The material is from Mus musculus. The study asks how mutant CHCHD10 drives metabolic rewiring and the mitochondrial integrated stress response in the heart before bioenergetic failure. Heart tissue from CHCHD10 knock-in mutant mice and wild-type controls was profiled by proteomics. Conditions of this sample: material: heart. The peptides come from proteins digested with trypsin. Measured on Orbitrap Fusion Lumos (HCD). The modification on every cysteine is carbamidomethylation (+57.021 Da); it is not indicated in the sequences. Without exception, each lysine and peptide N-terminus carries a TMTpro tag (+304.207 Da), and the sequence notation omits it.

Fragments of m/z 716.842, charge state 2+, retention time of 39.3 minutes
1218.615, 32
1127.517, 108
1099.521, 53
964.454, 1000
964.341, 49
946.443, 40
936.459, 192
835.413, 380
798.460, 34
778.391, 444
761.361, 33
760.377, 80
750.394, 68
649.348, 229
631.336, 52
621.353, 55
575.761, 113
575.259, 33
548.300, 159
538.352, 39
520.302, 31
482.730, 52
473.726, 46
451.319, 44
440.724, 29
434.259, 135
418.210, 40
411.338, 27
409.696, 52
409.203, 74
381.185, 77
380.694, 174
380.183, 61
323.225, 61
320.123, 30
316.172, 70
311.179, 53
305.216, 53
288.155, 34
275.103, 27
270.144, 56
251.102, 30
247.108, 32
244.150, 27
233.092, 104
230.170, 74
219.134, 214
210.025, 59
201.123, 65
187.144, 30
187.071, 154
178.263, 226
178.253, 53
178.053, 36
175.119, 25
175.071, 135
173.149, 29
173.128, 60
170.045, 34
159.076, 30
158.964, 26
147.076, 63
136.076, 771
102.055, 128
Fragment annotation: 219.134 y2+ +SL, 434.259 b1+ +E, 548.300 b2+ +N, 649.348 b3+ +T, 778.391 b4+ +E, 835.413 b5+ +G, 964.454 b6+ +E, 1127.517 b7+ +Y, 201.123 y2-H2O+, 288.155 y3-H2O+, 631.336 b3-H2O+, 760.377 b4-H2O+, 761.361 b4-NH3+, 946.443 b6-H2O+, 520.302 a2+, 621.353 a3+, 750.394 a4+, 936.459 a6+, 1099.521 a7+, 147.076 internal SS-CO, 159.076 internal EG-CO, 175.071 internal SS, 187.071 internal EG, 233.092 internal YS-H2O, 251.102 internal YS, 102.055 E immonium, 136.076 Y immonium, 305.216 intact tag
Rank 1: ENTEGEYSSL, probability 0.99
Mods: only the fixed ones
Molecular formula: C54[13C]7H94N12[15N]2O25
Theoretical neutral mass: 1431.6690 Da
Share of listed intensity explained: 71%
Bonds covered: 8 of 9
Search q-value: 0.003
Organism: Mus musculus
Measured neutral mass: 1431.669 Da
Order taken from the database: S9-L10